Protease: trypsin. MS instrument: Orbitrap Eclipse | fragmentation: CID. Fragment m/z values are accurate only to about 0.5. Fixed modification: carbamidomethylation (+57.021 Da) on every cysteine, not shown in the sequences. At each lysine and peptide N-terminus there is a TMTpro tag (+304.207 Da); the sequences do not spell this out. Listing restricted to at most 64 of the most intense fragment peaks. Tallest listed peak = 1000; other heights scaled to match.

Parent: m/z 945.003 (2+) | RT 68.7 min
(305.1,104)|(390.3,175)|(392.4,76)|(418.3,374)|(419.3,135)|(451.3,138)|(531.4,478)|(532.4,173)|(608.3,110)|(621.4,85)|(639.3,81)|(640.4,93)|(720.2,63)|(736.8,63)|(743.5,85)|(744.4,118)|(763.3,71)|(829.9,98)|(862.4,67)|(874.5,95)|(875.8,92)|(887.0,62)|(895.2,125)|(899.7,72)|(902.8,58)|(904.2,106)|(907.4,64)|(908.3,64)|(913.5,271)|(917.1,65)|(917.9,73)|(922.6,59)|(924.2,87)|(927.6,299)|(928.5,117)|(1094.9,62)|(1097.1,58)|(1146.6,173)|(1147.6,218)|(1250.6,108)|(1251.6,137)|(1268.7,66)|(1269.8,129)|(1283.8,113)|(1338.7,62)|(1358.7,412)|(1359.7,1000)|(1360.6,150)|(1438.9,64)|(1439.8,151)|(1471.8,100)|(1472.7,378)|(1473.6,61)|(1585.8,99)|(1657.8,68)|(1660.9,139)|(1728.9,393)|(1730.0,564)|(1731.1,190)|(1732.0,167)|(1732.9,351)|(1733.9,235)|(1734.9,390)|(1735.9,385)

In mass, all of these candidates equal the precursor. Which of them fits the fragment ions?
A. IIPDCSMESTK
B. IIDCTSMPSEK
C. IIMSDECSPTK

Answer: A

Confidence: 99%
Fragment ions: a1 = 390.3; b1 = 418.3; b1 isotope = 419.3; y1 = 451.3; b2 = 531.4; b2 isotope = 532.4; y3-H2O = 621.4; y3 = 639.3; b4 = 743.5; y7 = 1146.6; b8 = 1250.6; y9 = 1358.7; b10 = 1438.9; y10 = 1471.8